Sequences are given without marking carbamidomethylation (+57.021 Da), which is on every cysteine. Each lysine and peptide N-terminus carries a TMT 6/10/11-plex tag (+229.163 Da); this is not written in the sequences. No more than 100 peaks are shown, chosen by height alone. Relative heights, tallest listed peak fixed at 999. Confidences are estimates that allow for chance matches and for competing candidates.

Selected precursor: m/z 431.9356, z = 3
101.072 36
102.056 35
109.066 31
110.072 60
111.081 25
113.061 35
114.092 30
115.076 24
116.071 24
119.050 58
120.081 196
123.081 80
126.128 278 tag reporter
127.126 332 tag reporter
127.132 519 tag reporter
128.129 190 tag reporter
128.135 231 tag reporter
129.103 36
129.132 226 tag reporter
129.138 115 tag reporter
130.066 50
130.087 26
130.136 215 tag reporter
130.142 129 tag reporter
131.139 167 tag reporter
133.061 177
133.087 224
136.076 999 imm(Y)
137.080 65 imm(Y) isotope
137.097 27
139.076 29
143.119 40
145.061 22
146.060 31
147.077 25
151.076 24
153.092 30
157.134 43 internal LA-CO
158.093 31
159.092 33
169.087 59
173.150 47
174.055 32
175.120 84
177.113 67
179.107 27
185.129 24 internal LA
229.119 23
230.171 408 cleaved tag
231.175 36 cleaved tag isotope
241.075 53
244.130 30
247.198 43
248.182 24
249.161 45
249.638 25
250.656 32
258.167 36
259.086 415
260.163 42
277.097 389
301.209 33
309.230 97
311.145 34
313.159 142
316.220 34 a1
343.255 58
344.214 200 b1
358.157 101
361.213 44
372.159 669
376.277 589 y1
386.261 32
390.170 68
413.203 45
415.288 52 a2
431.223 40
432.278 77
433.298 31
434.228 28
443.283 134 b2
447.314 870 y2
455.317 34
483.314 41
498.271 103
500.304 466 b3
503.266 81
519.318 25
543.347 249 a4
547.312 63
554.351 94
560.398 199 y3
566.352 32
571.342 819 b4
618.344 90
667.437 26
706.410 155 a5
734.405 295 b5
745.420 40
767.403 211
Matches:
* NVGAYLAK (confidence 99%)
Formula: C54[13C]8H102N12[15N]2O15
Backbone bonds with an ion: 7 of 7
Source protein: C-type cytochrome (H16_A3451, Q0K652)
Residues: 112-119
Organism: Cupriavidus necator
Stretches of unproven order: none

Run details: Species: Cupriavidus necator H16. The study examines how Cupriavidus necator H16 responds to nitrogen limitation, which induces PHA bioplastic production. Cells were grown 48 h in minimal gluconate medium with full or limited ammonium. They were compared by expression proteomics and by TMT-labelled thermal proteome profiling of intact cells across a heat gradient. Enzyme: trypsin. The mass spectrometer was Q Exactive. The software merged each recognised isotope cluster into one peak at charge 1.